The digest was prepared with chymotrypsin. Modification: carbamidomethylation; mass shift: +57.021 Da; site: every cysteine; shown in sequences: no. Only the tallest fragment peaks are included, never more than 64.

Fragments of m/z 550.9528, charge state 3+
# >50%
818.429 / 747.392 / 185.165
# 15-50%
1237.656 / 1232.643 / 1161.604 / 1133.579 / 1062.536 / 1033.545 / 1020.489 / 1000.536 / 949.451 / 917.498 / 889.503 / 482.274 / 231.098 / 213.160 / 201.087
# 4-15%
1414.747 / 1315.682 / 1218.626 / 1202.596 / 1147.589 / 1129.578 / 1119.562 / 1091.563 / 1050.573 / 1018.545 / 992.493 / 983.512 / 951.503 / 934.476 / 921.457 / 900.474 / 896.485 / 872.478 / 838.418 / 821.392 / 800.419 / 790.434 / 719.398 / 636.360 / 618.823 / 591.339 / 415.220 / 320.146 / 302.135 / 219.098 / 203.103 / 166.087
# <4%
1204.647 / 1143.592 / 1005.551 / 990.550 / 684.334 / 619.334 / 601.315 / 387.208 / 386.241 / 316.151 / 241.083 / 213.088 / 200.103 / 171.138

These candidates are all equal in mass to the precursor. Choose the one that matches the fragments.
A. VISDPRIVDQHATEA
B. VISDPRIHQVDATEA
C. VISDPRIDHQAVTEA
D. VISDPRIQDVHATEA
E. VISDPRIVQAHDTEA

The peptide is VISDPRIDHQAVTEA (C). The matched b and y ions number 5 for A, 5 for B, 9 for C, 5 for D and 5 for E.

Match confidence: high, 99%
Explained peaks: 219.098 y2+ | 320.146 y3+ | 618.823 y11++ | 213.160 b2+ | 415.220 b4+ | 896.485 b8+ | 1033.545 b9+ | 1161.604 b10+ | 1232.643 b11+ | 201.087 y2-H2O+ | 302.135 y3-H2O+ | 1218.626 y11-H2O+ | 1143.592 b10-H2O+ | 1414.747 b13-H2O+ | 185.165 a2+ | 1005.551 a9+ | 1204.647 a11+ | 316.151 int. ISD | 482.274 int. DPRI | 619.334 int. PRIDH | 747.392 int. PRIDHQ